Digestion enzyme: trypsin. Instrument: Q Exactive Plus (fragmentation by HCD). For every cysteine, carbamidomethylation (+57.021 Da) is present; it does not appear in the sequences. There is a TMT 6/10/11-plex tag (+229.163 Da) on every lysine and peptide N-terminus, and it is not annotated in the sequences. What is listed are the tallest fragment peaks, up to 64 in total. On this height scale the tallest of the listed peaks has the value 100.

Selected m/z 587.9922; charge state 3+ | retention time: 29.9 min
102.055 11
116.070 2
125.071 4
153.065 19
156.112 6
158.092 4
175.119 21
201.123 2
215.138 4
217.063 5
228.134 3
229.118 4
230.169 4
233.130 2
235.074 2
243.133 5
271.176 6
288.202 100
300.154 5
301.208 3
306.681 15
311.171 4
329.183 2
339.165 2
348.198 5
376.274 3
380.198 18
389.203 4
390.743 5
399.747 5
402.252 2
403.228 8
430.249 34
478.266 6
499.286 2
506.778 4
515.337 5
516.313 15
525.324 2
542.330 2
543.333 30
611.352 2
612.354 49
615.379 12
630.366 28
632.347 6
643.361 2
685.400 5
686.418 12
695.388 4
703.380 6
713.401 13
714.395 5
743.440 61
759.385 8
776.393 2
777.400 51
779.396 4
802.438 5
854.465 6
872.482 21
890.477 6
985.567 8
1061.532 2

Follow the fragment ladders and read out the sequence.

For the precursor at m/z 587.9922 in charge state 3+, the neutral mass is 1760.955 Da.

For the y series, read from the C-terminus and start from water plus a proton (19.018):
y1 175.119: +156.101 = R
y2 288.202: +113.083 = L/I
y3 403.228: +115.026 = D
y4 516.313: +113.085 = L/I
y5 615.379: +99.066 = V
y6 686.418: +71.039 = A
y7 743.440: +57.022 = G
y8 872.482: +129.042 = E
y9 985.567: +113.085 = L/I
Intact peptide (MH+) less the final y ion: 776.40 = a gap, not read here

b ions: N-terminus first, starting mass one proton (1.007):
b1 301.208: +300.201 = A with the terminal +229.16
b2 430.249: +129.041 = E
b3 543.333: +113.084 = L/I
b4 630.366: +87.033 = S
b5 777.400: +147.034 = M(+15.99)
b6 890.477: +113.077 = L/I

AEISM(ox)LEGAVLDIR is the matched peptide, and its calculated mass is 1760.955 Da. The masses do not tell L from I, so that choice is not read from the ladders.

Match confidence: 99%
Assigned peaks: 102.06 -> E immonium | 158.09 -> y1-NH3 | 175.12 -> y1 | 201.12 -> internal IS | 215.14 -> internal EI-CO | 217.06 -> internal SM(ox)-H2O | 228.13 -> internal GAV | 229.12 -> internal LD | 230.17 -> cleaved tag | 235.07 -> internal SM(ox) | 243.13 -> internal EI | 271.18 -> y2-NH3 | 288.20 -> y2 | 300.15 -> internal LEG | 301.21 -> b1 | 402.25 -> a2 | 403.23 -> y3 | 430.25 -> b2 | 499.29 -> y4-NH3 | 515.34 -> a3 | 516.31 -> y4 | 525.32 -> b3-H2O | 543.33 -> b3 | 612.35 -> b4-H2O | 615.38 -> y5 | 630.37 -> b4 | 686.42 -> y6 | 713.40 -> b5-CH4SO | 743.44 -> y7 | 759.39 -> b5-H2O | 777.40 -> b5 | 854.47 -> y8-H2O | 872.48 -> y8 | 890.48 -> b6 | 985.57 -> y9